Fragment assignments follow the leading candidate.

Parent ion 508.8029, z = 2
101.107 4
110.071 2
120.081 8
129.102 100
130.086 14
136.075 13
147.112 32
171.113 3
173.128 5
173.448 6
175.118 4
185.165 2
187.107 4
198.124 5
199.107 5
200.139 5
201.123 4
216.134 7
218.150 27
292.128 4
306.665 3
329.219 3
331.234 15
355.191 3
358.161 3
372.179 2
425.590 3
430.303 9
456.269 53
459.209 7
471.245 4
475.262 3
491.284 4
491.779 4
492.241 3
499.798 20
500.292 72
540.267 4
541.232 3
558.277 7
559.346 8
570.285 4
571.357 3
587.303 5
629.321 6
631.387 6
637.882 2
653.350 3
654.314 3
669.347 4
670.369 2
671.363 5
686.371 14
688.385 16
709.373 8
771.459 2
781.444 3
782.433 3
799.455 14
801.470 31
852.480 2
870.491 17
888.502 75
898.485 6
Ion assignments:
129.102  y1-H2O
888.502  y8
500.292  p-NH3++
147.112  y1
801.470  y7
218.150  y2
499.798  p-H2O++
870.491  b8
688.385  y6
331.234  y3
130.086  y1-NH3
799.455  b7
686.371  b6
430.303  y4
559.346  y5
459.209  internal-SLEE
216.134  b2
200.139  y2-H2O
587.303  b5
199.107  b2-NH3
671.363  y6-NH3
198.124  b2-H2O
669.347  b6-NH3
101.107  a1
471.245  internal-LEEV
201.123  y2-NH3
782.433  b7-NH3
358.161  internal-EEV
781.444  b7-H2O
329.219  b3
372.179  internal-LEE
852.480  b8-H2O
670.369  y6-H2O
771.459  a7
Top hit: KSLEEVLAK (high)
Modified residues: none
Formula: C45H81N11O15
Calculated monoisotopic mass: 1015.5914 Da
Precursor error: -0.1 ppm
Share of listed intensity explained: 75%
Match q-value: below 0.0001
Observed mass: 1015.591 Da

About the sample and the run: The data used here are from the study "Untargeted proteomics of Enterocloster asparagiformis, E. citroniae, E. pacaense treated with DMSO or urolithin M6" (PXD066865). Sample details: material: cell lysate; treatment: vehicle (DMSO); time: 4 h. Enzyme used for proteolysis: trypsin. MS used: Orbitrap Fusion.